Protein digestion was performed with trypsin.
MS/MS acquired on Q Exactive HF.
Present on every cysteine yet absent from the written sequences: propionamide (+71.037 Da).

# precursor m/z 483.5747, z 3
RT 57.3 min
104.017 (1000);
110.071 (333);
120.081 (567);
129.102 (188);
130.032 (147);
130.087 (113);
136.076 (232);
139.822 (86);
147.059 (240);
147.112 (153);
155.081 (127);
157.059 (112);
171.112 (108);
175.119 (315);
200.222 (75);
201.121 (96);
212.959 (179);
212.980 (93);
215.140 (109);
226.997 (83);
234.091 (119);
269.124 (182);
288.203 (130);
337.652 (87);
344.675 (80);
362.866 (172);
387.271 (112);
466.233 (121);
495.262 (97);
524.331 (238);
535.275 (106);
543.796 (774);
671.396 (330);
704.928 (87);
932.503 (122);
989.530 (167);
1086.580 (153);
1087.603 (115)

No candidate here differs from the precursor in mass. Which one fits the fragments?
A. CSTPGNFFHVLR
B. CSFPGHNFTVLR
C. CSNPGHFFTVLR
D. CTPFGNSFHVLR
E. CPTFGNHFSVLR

Best fit: A

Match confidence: 99%
Matched peaks: 110.071 = Imm-H | 120.081 = Imm-F | 147.059 = a1 | 155.081 = internal PG | 175.119 = y1 | 234.091 = a2 | 269.124 = internal PGN | 288.203 = y2 | 362.866 = y9+++ | 387.271 = y3 | 495.262 = y8++ | 524.331 = y4 | 535.275 = y9-NH3++ | 543.796 = y9++ | 671.396 = y5 | 932.503 = y7 | 989.530 = y8 | 1086.580 = y9